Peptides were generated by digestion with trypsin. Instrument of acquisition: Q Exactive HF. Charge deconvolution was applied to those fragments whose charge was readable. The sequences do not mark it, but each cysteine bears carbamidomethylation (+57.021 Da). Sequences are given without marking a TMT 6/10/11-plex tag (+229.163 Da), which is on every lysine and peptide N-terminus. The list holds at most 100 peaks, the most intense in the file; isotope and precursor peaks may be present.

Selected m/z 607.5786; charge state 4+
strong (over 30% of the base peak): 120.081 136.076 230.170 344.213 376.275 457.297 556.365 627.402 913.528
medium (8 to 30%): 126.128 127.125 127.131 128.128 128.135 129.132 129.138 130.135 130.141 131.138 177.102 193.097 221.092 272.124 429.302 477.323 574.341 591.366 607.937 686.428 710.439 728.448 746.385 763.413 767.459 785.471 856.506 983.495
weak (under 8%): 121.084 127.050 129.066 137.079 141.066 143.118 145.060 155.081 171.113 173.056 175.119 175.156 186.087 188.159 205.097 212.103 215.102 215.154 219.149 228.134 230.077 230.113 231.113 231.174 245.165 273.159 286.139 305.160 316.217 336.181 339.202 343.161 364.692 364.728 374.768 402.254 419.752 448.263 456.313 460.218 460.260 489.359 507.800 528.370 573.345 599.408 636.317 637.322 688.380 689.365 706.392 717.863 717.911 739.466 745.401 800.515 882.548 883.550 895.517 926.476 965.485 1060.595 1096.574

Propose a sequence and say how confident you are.
NIVATGAGFVDGLGYGDNTK
Estimated probability: 99%

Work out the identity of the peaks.
y1+ (376.275); y2+ (477.323); y3+ (591.366); y4+ (706.392); y5+ (763.413); y6+ (926.476); y7+ (983.495); y8+ (1096.574); b1+ (344.213); b2+ (457.297); b3+ (556.365); b4+ (627.402); b5+ (728.448); b6+ (785.471); b7+ (856.506); b8+ (913.528); b9+ (1060.595); y3-NH3+ (574.341); y4-H2O+ (688.380); y4-NH3+ (689.365); y5-H2O+ (745.401); y5-NH3+ (746.385); y7-H2O+ (965.485); b5-H2O+ (710.439); b6-H2O+ (767.459); b8-H2O+ (895.517); a1+ (316.217); a2+ (429.302); a3+ (528.370); a4+ (599.408); internal GA (129.066); internal VA-CO (143.118); internal DG-CO (145.060); internal VA (171.113); internal DG (173.056); internal GF-CO (177.102); internal GAG (186.087); internal GY-CO (193.097); internal GF (205.097); internal ATG-H2O (212.103); internal VD (215.102); internal GY (221.092); internal GLG (228.134); internal DN (230.077); internal ATG (230.113); internal VDG (272.124); internal DGL (286.139); internal DGLG (343.161); immonium F (120.081); immonium Y (136.076); whole tag (230.170); reporter ion (126.128); reporter ion (127.125); reporter ion (127.131); reporter ion (128.128); reporter ion (128.135); reporter ion (129.132); reporter ion (129.138); reporter ion (130.135); reporter ion (130.141); reporter ion (131.138); immonium F M+1 (121.084); immonium Y M+1 (137.079); whole tag M+1 (231.174)